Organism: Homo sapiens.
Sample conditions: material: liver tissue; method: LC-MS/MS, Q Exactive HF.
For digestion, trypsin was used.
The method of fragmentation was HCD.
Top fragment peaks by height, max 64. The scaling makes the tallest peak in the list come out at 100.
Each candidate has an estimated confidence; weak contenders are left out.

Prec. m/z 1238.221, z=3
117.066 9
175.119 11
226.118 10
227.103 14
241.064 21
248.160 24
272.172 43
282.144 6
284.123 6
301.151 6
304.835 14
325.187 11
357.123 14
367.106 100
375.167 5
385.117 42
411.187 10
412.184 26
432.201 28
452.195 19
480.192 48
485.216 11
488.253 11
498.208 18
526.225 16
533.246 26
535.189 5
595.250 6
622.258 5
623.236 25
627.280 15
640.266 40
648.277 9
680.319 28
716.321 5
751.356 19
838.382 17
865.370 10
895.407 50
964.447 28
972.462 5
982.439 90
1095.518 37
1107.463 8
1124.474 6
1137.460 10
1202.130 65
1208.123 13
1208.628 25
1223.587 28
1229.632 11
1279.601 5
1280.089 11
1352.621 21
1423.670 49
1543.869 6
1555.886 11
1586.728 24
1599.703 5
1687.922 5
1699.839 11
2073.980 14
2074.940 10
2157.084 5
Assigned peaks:
175.119 y1 +R
272.172 y2 +P
432.201 y3 +C(cam)
533.246 y4 +T
680.319 y5 +F
751.356 y6 +A
838.382 y7 +S
895.407 y8 +G
982.439 y9 +S
1095.518 y10 +L
1223.587 y11 +Q
1352.621 y12 +E
1423.670 y13 +A
1586.728 y14 +Y
1699.839 y15 +L
2073.980 y18 +PYN
1280.089 y22²⁺
1599.703 y28²⁺
411.187 y7-NH3²⁺
964.447 y9-H2O
1137.460 b11-NH3
227.103 internal-PE
284.123 internal-PEG
375.167 internal-PYN
412.184 internal-PEGQ
480.192 internal-AFTC(cam)
488.253 internal-PYNL
526.225 internal-PEGQN
640.266 internal-PEGQNN
Best candidate: C(cam)PGSLPEGQNNPQ(deam)VC(cam)PYNLYAEQLSGSAFTC(cam)PR
Posterior probability: 25%
Also possible: C(cam)PGSLPEGQNNPQVC(cam)PYN(deam)LYAEQLSGSAFTC(cam)PR 20%; C(cam)PGSLPEGQNN(deam)PQVC(cam)PYNLYAEQLSGSAFTC(cam)PR 20%; C(cam)PGSLPEGQN(deam)NPQVC(cam)PYNLYAEQLSGSAFTC(cam)PR 20%; something unlisted 15%
The fragments leave the site open.
Protein match: Homogentisate 1,2-dioxygenase (HGD, Q93099); Position in protein: 21-53; Taxon: Homo sapiens; Neutral mass: 3711.641 Da